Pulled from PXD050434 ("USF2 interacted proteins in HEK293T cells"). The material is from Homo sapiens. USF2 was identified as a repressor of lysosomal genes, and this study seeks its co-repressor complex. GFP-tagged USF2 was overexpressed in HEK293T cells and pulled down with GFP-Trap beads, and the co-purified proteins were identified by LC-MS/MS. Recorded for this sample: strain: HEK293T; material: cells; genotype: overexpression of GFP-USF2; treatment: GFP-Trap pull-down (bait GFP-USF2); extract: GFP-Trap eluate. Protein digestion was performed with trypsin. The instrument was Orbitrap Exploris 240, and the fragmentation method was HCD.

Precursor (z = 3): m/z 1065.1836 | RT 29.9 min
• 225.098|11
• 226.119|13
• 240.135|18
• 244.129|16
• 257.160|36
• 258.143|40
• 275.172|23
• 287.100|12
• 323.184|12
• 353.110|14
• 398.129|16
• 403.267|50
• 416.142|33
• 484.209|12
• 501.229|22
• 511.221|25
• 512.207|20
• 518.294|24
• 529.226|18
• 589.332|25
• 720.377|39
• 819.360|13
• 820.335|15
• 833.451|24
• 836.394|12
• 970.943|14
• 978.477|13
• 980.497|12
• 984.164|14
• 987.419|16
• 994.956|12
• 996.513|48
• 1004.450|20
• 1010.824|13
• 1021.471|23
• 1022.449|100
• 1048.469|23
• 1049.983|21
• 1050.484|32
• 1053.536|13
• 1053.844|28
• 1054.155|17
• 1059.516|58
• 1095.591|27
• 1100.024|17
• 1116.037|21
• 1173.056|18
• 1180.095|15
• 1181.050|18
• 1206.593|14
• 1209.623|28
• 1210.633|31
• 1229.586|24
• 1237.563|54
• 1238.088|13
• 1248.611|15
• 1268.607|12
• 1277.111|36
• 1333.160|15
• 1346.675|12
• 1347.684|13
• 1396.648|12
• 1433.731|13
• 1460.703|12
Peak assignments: y2 +QK 275.17, y3 +K 403.27, y4 +D 518.29, y5 +A 589.33, y6 +M 720.38, y7 +I 833.45, y8 +Y 996.51, y9 +V 1095.59, y10 +N 1209.62, y11 +H 1346.68, y12 +S 1433.73, y22(2+) 1333.16, b4 416.14, b5 +I 529.23, b8 +LGH 836.39, b11 +KLE 1206.59, b18(2+) 1049.98, b20(2+) +VY 1181.05, y2-H2O 257.16, y2-NH3 258.14, y17-NH3(2+) 1050.48, b4-H2O 398.13, b5-H2O 511.22, b5-NH3 512.21, b8-NH3 819.36, a5 501.23, p-NH3(3+) 1059.52, internal SH 225.10, internal DK 244.13, internal DGN 287.10, internal GHK 323.18, y10 13C 1210.63, y11 13C 1347.68
Best hit: EDGNILGHKLEYNYNSHNVYIMADKQK
Certainty: very high, 99%
Mods: none
Formula: C140H213N39O45S
Mass error: -0.3 ppm
Cleavages seen: 15 of 26
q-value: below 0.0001
Source protein: Green fluorescent protein (GFP, P42212)
Location: 132-158
Species: Aequorea victoria
Order not fixed by the main ion series: E1-N4, L6-H8, K9-E11, Y12-N15, Q26-K27